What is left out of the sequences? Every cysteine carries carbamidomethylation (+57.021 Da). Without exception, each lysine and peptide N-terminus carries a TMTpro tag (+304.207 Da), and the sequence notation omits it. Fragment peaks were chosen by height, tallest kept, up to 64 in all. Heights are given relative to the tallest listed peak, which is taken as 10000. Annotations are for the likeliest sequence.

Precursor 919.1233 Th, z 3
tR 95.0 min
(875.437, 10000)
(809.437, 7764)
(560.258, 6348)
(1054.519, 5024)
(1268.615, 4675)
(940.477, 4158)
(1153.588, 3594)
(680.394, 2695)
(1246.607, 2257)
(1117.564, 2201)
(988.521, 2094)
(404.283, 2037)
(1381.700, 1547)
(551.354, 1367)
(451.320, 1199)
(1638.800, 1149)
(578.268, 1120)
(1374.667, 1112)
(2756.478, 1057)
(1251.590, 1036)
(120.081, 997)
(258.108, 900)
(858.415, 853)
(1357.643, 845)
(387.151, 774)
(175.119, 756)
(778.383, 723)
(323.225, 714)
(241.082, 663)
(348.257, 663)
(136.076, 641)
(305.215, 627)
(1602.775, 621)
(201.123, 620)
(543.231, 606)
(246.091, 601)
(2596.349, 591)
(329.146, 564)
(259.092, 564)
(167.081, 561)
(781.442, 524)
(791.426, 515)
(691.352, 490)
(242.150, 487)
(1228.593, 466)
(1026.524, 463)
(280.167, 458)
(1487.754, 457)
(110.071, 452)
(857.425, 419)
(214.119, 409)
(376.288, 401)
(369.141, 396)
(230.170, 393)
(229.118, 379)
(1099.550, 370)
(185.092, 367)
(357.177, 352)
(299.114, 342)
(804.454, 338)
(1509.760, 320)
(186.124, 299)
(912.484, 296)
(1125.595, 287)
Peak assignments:
- 175.119: y1
- 578.268: y4
- 691.352: y5
- 778.383: y6
- 875.437: y7
- 988.521: y8
- 1117.564: y9
- 1246.607: y10
- 1374.667: y11
- 1487.754: y12
- 1602.775: y13
- 404.283: b1
- 551.354: b2
- 680.394: b3
- 809.437: b4
- 940.477: b5
- 1054.519: b6
- 1153.588: b7
- 1268.615: b8
- 1381.700: b9
- 1509.760: b10
- 1638.800: b11
- 560.258: y4-18
- 857.425: y7-18
- 858.415: y7-17
- 1099.550: y9-18
- 1228.593: y10-18
- 1357.643: y11-17
- 791.426: b4-18
- 1251.590: b8-17
- 376.288: a1
- 781.442: a4
- 912.484: a5
- 1026.524: a6
- 1125.595: a7
- 167.081: int(PS-18)
- 185.092: int(PS)
- 186.124: int(NV-28)
- 201.123: int(SL)
- 214.119: int(NV)
- 229.118: int(DL)
- 241.082: int(EE-18)
- 242.150: int(LQ)
- 246.091: int(MN)
- 258.108: int(QE)
- 259.092: int(EE)
- 329.146: int(NVD)
- 357.177: int(DLQ)
- 369.141: int(QEE-18)
- 387.151: int(QEE)
- 120.081: imm F
- 305.215: cleaved tag
Peptide: VFEEMNVDLQEELPSLW(+15.99)NSR [fair, 70%]

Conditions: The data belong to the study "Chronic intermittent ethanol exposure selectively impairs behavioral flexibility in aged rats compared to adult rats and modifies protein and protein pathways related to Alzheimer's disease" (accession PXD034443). The sample comes from Rattus norvegicus. Experimental condition: material: hippocampus; time: aged (70 weeks old at start); tmt mix: ethanol gavage and water gavage rats; fraction: 18. Enzymatic digestion was performed using trypsin. Mass spectrometer used: Q Exactive HF.